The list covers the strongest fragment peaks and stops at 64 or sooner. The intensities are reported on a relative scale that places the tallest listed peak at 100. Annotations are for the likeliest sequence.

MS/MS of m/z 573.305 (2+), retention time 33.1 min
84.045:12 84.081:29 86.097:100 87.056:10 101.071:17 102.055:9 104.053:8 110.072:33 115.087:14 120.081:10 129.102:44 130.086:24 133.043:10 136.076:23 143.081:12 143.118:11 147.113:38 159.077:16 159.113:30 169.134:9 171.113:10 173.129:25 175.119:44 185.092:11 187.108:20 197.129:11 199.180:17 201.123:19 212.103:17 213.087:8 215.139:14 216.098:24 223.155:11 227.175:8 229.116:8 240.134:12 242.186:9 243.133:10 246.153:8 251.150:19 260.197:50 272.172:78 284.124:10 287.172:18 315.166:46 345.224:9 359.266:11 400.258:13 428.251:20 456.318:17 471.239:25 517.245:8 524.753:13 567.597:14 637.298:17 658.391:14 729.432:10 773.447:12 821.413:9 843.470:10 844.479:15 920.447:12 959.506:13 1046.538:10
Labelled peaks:
- 84.045: imm E-H2O
- 84.081: imm K-NH3
- 86.097: imm L/I
- 102.055: imm E
- 129.102: y1-H2O
- 130.086: y1-NH3
- 147.113: y1
- 159.113: a2
- 187.108: b2
- 242.186: y2-H2O
- 260.197: y2
- 284.124: b3-H2O
- 359.266: y3
- 456.318: y4
- 773.447: y7
- 844.479: y8
- 959.506: y9
- 1046.538: y10
Peptide candidates:
1. VSDASETPVLK: 99%
Modifications: none | Formula: C49H84N12O19 | Intensity explained: 37% | Bonds covered: 8 of 10 | Taxon: Giardia intestinalis | Termini: one end was not made by the enzyme | Order not fixed by the main ion series: S5-T7

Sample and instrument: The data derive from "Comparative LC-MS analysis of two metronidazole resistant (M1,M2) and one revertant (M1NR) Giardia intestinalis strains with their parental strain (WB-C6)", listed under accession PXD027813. The sample material stems from Giardia lamblia ATCC 50803. Recorded for this sample: material: trophozoite cells; medium: TYI-S-33; strain: WB-C6; genotype: parental, metronidazole sensitive. Digestion enzyme: trypsin. Instrument: Q Exactive Plus; fragmentation: HCD.